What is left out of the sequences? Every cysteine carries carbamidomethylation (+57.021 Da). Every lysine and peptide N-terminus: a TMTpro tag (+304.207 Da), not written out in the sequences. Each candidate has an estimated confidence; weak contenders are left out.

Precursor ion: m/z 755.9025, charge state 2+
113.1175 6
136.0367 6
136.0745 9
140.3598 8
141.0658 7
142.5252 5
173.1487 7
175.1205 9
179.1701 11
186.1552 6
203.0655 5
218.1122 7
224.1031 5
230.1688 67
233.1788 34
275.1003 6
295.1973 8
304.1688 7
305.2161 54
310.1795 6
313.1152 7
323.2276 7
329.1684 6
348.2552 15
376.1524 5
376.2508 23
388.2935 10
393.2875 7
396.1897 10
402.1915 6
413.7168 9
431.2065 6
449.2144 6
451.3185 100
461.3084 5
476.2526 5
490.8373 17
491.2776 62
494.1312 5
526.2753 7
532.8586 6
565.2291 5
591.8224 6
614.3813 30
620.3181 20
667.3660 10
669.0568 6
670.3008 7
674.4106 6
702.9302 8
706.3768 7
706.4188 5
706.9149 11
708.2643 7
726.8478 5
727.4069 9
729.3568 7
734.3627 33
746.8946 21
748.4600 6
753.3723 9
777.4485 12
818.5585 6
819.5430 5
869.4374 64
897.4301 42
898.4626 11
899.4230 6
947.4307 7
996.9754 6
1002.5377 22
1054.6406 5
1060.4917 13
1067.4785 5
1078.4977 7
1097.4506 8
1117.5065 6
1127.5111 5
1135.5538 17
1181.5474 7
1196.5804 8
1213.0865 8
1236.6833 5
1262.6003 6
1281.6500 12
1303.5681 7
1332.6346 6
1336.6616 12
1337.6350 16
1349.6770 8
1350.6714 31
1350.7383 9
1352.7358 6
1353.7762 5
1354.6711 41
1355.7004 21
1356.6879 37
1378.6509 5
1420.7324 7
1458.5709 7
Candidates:
- ADENYYK 99%
Modifications: only the fixed ones
Monoisotopic mass: 1509.7961 Da
Matched intensity: 34%
Bond coverage: 6 of 6
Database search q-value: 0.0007
Protein: Tyrosine-protein kinase SYK (SYK, P43405)
Measured neutral mass: 1509.790 Da
Marked peaks: 136.0745 Imm-Y, 305.2161 cleaved tag, 348.2552 a1, 376.2508 b1, 451.3185 y1, 491.2776 b2, 614.3813 y2, 620.3181 b3, 734.3627 b4, 746.8946 precursor-H2O^2+, 777.4485 y3, 897.4301 b5, 1060.4917 b6, 1135.5538 y6

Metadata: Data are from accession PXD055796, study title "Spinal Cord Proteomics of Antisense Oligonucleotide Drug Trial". The sample comes from Homo sapiens. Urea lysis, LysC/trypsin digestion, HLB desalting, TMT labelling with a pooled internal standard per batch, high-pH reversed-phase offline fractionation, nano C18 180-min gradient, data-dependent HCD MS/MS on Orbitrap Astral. Conditions of this sample: run type: fraction series; material: spinal cord tissue; extract: high-pH reversed-phase peptide fraction; fraction: 60. Proteins were subjected to digestion with trypsin. The instrument was Orbitrap Astral, and the fragmentation method was HCD.